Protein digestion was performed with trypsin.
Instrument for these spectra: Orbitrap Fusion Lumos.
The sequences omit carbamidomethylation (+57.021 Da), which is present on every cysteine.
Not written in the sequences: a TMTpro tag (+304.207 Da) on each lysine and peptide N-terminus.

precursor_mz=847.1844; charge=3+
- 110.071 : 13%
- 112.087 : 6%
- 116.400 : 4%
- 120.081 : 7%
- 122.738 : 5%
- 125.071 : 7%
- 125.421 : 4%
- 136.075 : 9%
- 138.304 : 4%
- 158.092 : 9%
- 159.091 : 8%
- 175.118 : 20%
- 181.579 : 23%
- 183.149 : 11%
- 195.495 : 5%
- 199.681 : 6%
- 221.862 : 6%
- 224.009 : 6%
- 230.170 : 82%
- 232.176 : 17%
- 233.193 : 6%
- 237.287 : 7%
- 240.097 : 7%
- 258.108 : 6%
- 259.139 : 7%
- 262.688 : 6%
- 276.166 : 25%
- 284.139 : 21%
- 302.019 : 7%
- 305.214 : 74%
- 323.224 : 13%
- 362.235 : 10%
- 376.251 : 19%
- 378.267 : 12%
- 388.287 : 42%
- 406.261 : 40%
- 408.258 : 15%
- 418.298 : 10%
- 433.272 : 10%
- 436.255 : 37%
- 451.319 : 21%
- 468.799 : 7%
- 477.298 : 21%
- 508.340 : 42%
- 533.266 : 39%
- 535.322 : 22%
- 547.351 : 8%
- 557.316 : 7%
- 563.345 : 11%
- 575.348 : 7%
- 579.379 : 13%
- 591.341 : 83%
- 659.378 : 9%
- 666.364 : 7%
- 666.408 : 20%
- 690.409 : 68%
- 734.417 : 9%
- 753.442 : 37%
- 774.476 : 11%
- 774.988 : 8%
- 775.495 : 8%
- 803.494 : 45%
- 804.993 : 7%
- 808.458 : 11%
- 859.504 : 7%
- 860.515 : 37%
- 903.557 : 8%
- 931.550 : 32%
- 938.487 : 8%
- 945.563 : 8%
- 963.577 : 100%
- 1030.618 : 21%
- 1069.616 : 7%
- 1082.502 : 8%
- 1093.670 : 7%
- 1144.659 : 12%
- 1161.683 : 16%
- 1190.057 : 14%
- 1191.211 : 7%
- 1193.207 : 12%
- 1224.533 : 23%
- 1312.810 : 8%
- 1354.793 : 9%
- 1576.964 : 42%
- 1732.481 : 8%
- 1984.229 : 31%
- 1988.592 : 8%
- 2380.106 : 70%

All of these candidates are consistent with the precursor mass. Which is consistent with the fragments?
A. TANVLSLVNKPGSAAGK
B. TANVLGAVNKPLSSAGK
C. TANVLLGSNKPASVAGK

B: TANVLGAVNKPLSSAGK.

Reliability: very high
Fragment assignments: 451.319 is y1 | 508.340 is y2 | 579.379 is y3 | 666.408 is y4 | 753.442 is y5 | 963.577 is y7 | 804.993 is y10(2+) | 406.261 is b1 | 477.298 is b2 | 591.341 is b3 | 690.409 is b4 | 803.494 is b5 | 860.515 is b6 | 931.550 is b7 | 1030.618 is b8 | 1144.659 is b9 | 1576.964 is b10 | 945.563 is y7-H2O | 378.267 is a1 | 563.345 is a3 | 775.495 is a5 | 903.557 is a7 | 547.351 is NK internal | 305.214 is tag ion